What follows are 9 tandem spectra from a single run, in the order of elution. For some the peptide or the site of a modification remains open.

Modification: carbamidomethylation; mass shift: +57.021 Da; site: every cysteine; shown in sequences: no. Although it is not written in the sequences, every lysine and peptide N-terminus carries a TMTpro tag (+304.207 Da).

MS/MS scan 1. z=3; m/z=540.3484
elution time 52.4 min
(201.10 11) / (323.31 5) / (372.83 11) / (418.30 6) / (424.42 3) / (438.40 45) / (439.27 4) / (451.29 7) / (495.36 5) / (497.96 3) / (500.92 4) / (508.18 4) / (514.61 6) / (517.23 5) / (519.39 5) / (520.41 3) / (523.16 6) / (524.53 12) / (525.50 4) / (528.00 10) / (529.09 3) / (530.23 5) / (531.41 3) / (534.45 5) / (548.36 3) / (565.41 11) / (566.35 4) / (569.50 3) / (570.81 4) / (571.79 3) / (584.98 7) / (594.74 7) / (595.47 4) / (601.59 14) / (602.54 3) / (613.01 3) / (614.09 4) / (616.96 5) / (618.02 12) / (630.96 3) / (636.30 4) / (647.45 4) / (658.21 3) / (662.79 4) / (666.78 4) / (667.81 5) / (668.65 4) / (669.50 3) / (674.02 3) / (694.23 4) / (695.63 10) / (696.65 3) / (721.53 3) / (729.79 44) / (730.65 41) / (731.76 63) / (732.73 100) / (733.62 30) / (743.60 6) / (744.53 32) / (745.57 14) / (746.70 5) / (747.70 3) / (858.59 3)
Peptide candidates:
1) LFPGRPPVK - 0.95
Modifications: only the fixed ones
Cleavages seen: 5 of 8
From protein: Sulfhydryl oxidase 2 (QSOX2, Q6ZRP7)
Order not fixed by the main ion series: P3-R5, P7-V8
Peaks accounted for:
y4 2+ 372.83
b1 418.30
b5 2+ 438.40
y1 451.29
y7 2+ 528.00
b2 565.41
b2 M+1 566.35
y8 2+ 601.59
y3 647.45
y4 744.53
y4 M+1 745.57

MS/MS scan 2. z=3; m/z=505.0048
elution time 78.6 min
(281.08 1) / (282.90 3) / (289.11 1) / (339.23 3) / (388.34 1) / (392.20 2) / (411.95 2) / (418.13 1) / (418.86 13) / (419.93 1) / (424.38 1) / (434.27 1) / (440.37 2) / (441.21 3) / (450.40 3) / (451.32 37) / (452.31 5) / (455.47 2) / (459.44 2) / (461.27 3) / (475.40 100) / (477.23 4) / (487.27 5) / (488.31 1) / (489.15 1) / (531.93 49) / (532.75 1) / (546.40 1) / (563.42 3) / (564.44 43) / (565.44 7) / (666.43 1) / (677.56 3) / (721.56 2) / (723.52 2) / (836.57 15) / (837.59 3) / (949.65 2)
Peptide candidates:
1) LFASLLIK - 0.60
2) YVVGLIIK - 0.30
Different peptides fit this precursor.
Peaks accounted for for the leading candidate:
y2 2+ 282.90
y3 2+ 339.23
b5 2+ 418.86
y1 451.32
y1 M+1 452.31
b7 2+ 531.93
y2 564.44
b2 565.44
y3 677.56
b4 723.52
b5 836.57
b5 M+1 837.59
b6 949.65

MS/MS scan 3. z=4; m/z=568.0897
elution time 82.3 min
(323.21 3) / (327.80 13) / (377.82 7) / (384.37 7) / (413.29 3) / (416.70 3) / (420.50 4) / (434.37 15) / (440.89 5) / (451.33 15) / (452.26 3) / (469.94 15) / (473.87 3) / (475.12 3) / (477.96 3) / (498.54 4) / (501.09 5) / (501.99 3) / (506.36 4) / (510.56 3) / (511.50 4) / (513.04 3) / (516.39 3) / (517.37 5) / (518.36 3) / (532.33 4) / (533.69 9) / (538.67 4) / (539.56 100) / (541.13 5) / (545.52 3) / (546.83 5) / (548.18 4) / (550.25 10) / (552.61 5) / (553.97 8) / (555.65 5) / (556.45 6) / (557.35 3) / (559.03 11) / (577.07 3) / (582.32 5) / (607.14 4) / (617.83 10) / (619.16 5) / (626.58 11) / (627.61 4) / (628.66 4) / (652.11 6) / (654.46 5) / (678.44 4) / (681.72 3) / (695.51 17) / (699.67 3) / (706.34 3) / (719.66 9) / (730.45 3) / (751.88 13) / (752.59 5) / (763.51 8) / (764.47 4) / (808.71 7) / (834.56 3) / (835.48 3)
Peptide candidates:
1) IVHILSNAVGEIHMK - 0.99
Modifications: only the fixed ones
Cleavages seen: 6 of 14
From protein: Amyloid-beta A4 precursor protein-binding family A member 1 (APBA1, Q02410)
Order not fixed by the main ion series: I1-V2, S6-H13
Peaks accounted for:
b3 2+ 327.80
y1-NH3 434.37
y1 451.33
y1 M+1 452.26
b2 517.37
y12 3+ 539.56
y2 582.32
b9 2+ or a3 626.58
b3 654.46
y10 2+ 695.51
b11 2+ or y3 719.66
y11 2+ 751.88

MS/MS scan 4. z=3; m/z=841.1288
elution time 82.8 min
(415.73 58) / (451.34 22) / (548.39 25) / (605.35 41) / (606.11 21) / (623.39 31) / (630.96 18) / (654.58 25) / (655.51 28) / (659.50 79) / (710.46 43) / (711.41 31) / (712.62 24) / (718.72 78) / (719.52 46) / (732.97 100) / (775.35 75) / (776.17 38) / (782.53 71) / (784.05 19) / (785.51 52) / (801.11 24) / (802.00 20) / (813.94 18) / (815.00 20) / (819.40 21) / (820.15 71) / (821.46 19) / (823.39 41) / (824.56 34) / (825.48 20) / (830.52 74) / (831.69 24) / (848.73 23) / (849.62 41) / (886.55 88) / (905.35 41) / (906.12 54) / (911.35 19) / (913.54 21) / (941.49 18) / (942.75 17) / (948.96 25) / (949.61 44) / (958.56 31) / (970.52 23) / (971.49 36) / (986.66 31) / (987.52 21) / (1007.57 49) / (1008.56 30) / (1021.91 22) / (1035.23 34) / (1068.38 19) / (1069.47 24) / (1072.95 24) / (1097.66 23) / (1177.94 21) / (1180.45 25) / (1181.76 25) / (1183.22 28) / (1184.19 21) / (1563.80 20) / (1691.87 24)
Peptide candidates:
1) ITTWYQYGFVQPQGPK - 0.99
Modifications: only the fixed ones
Cleavages seen: 8 of 15
From protein: Protein O-linked-mannose beta-1,4-N-acetylglucosaminyltransferase 2 (POMGNT2, Q8NAT1)
Order not fixed by the main ion series: I1-Q6, Y7-G8, P12-Q13
Peaks accounted for:
y5 2+ 415.73
y1 451.34
y2 548.39
y3 605.35
b8 2+ 659.50
b9 2+ 732.97
b10 2+ 782.53
y5 830.52
y5 M+1 831.69
y6-NH3 or a5 941.49
y6 958.56
a6 1069.47
b6 1097.66
b10 1563.80
b11 1691.87

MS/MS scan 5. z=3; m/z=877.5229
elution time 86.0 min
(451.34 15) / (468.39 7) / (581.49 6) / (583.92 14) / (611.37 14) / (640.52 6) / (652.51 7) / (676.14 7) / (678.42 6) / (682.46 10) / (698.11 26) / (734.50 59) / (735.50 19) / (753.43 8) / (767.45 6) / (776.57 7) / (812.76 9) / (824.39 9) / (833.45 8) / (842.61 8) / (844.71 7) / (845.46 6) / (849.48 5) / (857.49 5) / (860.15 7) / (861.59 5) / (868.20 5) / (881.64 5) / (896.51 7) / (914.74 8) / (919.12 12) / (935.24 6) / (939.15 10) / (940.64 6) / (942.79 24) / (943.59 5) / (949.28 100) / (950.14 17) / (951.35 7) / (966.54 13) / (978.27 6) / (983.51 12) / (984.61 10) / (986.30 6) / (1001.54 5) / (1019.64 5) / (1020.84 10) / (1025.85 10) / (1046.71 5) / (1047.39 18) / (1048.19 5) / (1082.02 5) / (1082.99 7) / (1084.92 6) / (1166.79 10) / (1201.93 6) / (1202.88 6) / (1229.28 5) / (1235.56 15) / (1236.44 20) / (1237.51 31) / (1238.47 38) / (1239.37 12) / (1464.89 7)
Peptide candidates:
1) YLWESPSLAIKPWK - 0.99
Modifications: only the fixed ones
Cleavages seen: 8 of 13
From protein: Elongator complex protein 1 (ELP1, O95163)
Order not fixed by the main ion series: P6-I10, P12-W13
Peaks accounted for:
y1 451.34
b1 468.39
b2 581.49
y4 2+ 583.92
y3 734.50
y3 M+1 735.50
b3 767.45
y9 2+ 824.39
y10 2+ 868.20
b4 896.51
b11 2+ 949.28
b5 983.51
y12 2+ 1025.85
y4 1166.79
b10 1464.89

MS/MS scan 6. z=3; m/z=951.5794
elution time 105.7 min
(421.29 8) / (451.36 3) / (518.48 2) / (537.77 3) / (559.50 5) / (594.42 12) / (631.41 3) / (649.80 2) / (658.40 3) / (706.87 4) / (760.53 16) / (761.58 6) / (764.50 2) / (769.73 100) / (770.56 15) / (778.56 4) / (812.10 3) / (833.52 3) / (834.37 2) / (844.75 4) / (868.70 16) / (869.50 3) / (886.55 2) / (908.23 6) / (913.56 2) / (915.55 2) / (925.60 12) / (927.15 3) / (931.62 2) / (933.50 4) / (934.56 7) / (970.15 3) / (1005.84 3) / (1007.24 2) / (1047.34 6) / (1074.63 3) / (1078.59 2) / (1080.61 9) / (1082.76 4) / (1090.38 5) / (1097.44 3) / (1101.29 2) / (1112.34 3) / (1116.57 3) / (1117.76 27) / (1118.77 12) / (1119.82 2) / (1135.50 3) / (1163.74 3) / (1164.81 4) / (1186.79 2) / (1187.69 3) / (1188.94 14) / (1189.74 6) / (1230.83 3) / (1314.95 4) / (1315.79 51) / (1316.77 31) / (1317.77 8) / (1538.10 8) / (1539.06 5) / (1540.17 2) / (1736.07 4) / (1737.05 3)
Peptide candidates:
1) NVLNSQNLQPPIIPLFPVIK - 0.90
Modifications: only the fixed ones
Cleavages seen: 9 of 19
From protein: Rap guanine nucleotide exchange factor 2 (RAPGEF2, Q9Y4G8)
Order not fixed by the main ion series: N1-V2, N4-N7, P10-I12, P14-F16, P17-I19
Peaks accounted for:
y1 451.36
b2 518.48
y7 2+ 559.50
b8 2+ 594.42
b3 631.41
y4 760.53
y4 M+1 761.58
y11 2+ 769.73
b12 2+ 812.10
y12 2+ 833.52
b13 2+ 868.70
b16 2+ 1047.34
b7 1074.63
y7 1117.76
y7 M+1 1118.77
b8 1187.69
y8 1230.83
b9 1315.79
b9 M+1 1316.77
y11 1538.10
y11 M+1 1539.06
b13 1736.07
b13 M+1 1737.05

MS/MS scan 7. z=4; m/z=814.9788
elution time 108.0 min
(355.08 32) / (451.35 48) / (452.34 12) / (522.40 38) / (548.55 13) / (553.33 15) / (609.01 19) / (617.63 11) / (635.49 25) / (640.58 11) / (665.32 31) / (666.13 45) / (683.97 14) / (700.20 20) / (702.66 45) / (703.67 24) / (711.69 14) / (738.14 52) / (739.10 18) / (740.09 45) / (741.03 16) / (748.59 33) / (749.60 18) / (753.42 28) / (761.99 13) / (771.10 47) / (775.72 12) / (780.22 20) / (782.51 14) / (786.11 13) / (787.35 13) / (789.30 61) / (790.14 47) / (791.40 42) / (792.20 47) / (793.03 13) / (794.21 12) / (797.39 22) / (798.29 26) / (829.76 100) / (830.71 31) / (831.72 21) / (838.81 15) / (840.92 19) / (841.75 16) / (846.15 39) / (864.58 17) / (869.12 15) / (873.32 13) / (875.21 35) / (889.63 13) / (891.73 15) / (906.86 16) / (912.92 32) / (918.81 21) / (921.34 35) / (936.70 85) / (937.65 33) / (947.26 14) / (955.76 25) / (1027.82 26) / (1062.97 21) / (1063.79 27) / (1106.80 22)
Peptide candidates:
1) ITYPLGLATLGATVCYPVQSVIIAK - 0.90
Modifications: only the fixed ones
Cleavages seen: 9 of 24
From protein: MICOS complex subunit MIC27 (APOOL, Q6UXV4)
Order not fixed by the main ion series: I1-L10, G11-A12, Y16-V21
Peaks accounted for:
y1 451.35
y1 M+1 452.34
y2 522.40
y3 635.49
y10 2+ 711.69
y4 748.59
y4 M+1 749.60
b13-H2O 2+ 780.22
b13 2+ 789.30
b14-H2O 2+ or y5-H2O 829.76
b14 2+ 838.81
y12 2+ 840.92
y13 2+ 891.73
y15 2+ 955.76

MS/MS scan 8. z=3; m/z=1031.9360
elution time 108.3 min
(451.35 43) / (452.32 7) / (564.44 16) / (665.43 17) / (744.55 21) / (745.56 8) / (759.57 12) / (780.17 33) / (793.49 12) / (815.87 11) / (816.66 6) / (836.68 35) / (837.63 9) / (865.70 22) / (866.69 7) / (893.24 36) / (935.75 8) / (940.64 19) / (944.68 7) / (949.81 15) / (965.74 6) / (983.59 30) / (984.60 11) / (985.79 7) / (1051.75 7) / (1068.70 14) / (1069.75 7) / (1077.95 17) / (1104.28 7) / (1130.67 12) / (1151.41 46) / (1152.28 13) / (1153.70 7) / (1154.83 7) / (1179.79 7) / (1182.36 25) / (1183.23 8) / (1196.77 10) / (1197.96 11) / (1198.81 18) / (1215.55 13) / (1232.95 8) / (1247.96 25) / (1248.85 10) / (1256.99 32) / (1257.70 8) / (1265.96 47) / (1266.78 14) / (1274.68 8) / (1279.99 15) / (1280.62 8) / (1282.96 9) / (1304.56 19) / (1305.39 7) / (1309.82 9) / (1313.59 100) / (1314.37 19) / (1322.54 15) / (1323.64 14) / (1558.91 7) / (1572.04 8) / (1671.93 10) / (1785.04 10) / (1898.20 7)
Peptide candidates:
1) AALSSQQQQQLALLLQQFQTLK - 0.90
Modifications: only the fixed ones
Cleavages seen: 11 of 21
From protein: GRB10-interacting GYF protein 2 (GIGYF2, Q6Y7W6)
Order not fixed by the main ion series: A1-L11
Peaks accounted for:
y1 451.35
y1 M+1 452.32
y2 564.44
y3 665.43
b11 2+ 744.55
b12 2+ 780.17
y4 793.49
b13 2+ 836.68
b14 2+ 893.24
y5 940.64
b15 2+ 949.81
y6-NH3 1051.75
y6 1068.70
y6 M+1 1069.75
b17 2+ 1077.95
b18 2+ 1151.41
y7-NH3 1179.79
y7 1196.77
b19 2+ or y18-H2O 2+ 1215.55
b20-H2O 2+ 1256.99
b20 2+ 1265.96
y8 1309.82
b21-H2O 2+ 1313.59
b21 2+ 1322.54
b12 1558.91
b13 1671.93
b14 1785.04
b15 1898.20

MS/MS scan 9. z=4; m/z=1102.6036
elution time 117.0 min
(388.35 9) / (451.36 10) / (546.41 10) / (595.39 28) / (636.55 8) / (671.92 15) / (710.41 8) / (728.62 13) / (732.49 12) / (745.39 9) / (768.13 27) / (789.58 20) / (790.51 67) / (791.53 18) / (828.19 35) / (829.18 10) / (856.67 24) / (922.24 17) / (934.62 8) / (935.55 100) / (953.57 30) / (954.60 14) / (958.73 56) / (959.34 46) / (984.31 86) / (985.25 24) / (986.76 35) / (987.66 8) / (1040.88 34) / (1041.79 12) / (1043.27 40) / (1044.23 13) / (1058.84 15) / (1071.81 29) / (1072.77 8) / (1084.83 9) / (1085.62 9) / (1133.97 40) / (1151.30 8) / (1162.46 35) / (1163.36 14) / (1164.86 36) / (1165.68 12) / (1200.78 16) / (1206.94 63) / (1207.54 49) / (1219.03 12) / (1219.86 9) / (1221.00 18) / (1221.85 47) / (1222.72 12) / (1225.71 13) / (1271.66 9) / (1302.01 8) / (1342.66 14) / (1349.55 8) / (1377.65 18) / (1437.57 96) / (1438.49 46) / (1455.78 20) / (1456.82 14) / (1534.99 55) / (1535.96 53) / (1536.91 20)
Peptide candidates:
1) EEFQQYAAALQAGMEIGWLKPVIGSQYPLEK - 0.99
Modifications: only the fixed ones
Cleavages seen: 16 of 30
From protein: Quinone oxidoreductase (CRYZ, Q08257)
Order not fixed by the main ion series: E1-F3, Q4-A7, Q11-A12, G13-E15, P21-I23, G24-Q26, P28-E30
Peaks accounted for:
y1 451.36
b3 710.41
y11 2+ 768.13
y4 790.51
y4 M+1 791.53
y5 953.57
y5 M+1 954.60
y12 2+ 984.31
b15 2+ 986.76
y13 2+ 1040.88
b16 2+ 1043.27
b17 2+ 1071.81
y14 2+ 1133.97
y15 2+ 1162.46
b18 2+ 1164.86
b7 1200.78
y16 2+ 1219.03
b19 2+ 1221.00
y8 1225.71
b8 1271.66
b9 1342.66
y19 2+ 1377.65
b20 2+ or y10 1437.57
b10 1455.78
b10 M+1 1456.82
y11 1534.99
y11 M+1 1535.96

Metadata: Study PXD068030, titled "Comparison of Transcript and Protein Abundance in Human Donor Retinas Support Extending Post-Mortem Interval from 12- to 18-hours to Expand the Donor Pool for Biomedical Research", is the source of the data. Sample source (organism): Homo sapiens. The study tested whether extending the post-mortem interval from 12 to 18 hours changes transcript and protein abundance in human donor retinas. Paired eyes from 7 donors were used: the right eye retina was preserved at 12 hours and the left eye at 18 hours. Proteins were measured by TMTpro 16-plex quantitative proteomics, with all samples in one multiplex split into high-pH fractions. Sample conditions: material: retina (macular punch inferior to fovea); mixed in multiplex: post-mortem interval 12 h and 18 h, 7 donors; fraction: high pH fraction 40% acetonitrile. Digested with trypsin. For these measurements the instrument was Orbitrap Eclipse and fragmentation was done by CID. Low-resolution MS/MS; allow 0.5 m/z on fragment masses.